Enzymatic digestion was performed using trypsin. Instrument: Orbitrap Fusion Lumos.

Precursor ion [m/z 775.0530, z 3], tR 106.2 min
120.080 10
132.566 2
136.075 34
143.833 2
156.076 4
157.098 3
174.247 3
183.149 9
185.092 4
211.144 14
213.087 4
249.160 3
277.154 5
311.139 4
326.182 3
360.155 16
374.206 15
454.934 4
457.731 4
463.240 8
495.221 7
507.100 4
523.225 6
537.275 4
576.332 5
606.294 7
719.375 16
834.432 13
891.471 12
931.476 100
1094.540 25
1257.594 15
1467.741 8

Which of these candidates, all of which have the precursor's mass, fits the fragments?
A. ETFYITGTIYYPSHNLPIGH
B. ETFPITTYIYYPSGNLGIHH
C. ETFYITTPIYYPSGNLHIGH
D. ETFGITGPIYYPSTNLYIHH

Option C, ETFYITTPIYYPSGNLHIGH. Tally of matched b and y ions: 2 for A, 8 for B, 10 for C and 1 for D.

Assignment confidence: 0.99
Identified fragments:
| m/z | ion |
|---|---|
| 156.076 | y(1) |
| 326.182 | y(3) |
| 463.240 | y(4) |
| 576.332 | y(5) |
| 374.206 | y(7)++ |
| 834.432 | y(8) |
| 931.476 | y(9) |
| 1094.540 | y(10) |
| 1257.594 | y(11) |
| 1467.741 | y(13) |
| 457.731 | y(9)-NH3++ |
| 213.087 | b(2)-H2O |
| 360.155 | b(3)-H2O |
| 523.225 | b(4)-H2O |
| 157.098 | int. PS-CO |
| 183.149 | int. PI-CO |
| 185.092 | int. PS |
| 211.144 | int. PI |
| 249.160 | int. YI-CO |
| 277.154 | int. YI |
| 311.139 | int. FY |
| 537.275 | int. PIYY |
| 120.080 | imm(F) |
| 136.075 | imm(Y) |